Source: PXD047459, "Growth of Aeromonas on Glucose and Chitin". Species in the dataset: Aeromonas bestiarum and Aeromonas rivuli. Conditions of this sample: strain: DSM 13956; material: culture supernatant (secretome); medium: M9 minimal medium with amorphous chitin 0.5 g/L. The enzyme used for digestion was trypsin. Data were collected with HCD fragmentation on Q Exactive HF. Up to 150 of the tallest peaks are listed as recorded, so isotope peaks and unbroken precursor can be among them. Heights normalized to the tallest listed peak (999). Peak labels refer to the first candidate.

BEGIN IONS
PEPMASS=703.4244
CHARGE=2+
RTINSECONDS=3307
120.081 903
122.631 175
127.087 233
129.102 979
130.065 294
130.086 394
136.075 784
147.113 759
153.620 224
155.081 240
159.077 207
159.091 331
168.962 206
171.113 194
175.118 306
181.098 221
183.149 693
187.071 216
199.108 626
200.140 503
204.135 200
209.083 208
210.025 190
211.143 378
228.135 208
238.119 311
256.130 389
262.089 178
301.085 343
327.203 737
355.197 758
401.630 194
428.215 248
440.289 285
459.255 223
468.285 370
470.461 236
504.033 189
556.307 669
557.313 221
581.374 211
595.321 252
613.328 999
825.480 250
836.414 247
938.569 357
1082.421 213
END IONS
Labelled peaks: 613.328 = y7; 129.102 = y1-H2O; 147.113 = y1; 355.197 = internal PTGV; 183.149 = a2; 556.307 = y6; 130.086 = y1-NH3; 256.130 = internal PTG; 211.143 = b2; 468.285 = b5; 938.569 = y10; 238.119 = internal PTG-H2O; 440.289 = a5; 595.321 = y7-H2O; 825.480 = y9; 459.255 = y5; 557.313 = y6 13C; 581.374 = b6; 204.135 = y2
Putative peptide: IPTGVLLVGPPGTGK (0.99)
Modifications: none
Theoretical neutral mass: 1404.8341 Da
Intensity explained: 50%
Bond coverage: 8 of 14
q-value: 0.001
Order taken from the database: I1-P2, T3-V5, L7-V8, P11-T13